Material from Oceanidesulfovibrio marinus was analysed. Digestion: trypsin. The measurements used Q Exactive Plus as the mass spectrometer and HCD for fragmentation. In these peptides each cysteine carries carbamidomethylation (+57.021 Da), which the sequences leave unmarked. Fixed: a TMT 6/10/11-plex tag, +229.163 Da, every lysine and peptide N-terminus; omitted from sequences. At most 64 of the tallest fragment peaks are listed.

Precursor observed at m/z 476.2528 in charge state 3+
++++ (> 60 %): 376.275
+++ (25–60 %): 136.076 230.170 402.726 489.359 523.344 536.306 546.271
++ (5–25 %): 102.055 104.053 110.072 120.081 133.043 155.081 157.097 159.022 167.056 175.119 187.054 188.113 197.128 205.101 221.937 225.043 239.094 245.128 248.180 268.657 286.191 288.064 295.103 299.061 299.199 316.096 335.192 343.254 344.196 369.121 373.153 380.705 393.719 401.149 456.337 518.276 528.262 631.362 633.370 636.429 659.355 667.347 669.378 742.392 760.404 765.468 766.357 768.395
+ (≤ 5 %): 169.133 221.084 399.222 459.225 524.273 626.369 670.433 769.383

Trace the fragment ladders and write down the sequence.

The precursor ion at m/z 476.2528 carries charge 3+, so its neutral mass is 1425.737 Da.

Reading the y ions from the C-terminus, with water plus a proton (19.018) as the start:
y1 376.275: +357.257 = K(+229.16)
y2 536.306: +160.031 = C(+57.02)
y3 667.347: +131.041 = M
y4 768.395: +101.048 = T
Taking the last y ion from MH+ leaves 658.35 = a stretch of undetermined residues

b ions read from the N-terminal end; the starting point is a proton (1.007):
b ion 546.271: +545.264 = a stretch of undetermined residues
b ion 659.355: +113.084 = L/I
b ion 760.404: +101.049 = T
From the last b ion to the whole peptide (MH+, less water): 648.33 = a stretch of undetermined residues

These steps get as far as {545.264}LTMCK, leaving the gaps open. Each L may be isoleucine.

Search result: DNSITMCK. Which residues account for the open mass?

Gap 545.264 -> (tmt)-DNS (545.265)
Calculated mass 1425.736 Da; observed 1425.737 Da.

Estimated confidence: almost certain
Matched peaks: 104.053 [imm M], 133.043 [imm C(cam)], 230.170 [intact tag], 268.657 [y2²⁺], 376.275 [y1], 518.276 [a3], 528.262 [b3-H2O], 536.306 [y2], 546.271 [b3], 631.362 [a4], 659.355 [b4], 667.347 [y3], 742.392 [b5-H2O], 760.404 [b5], 768.395 [y4]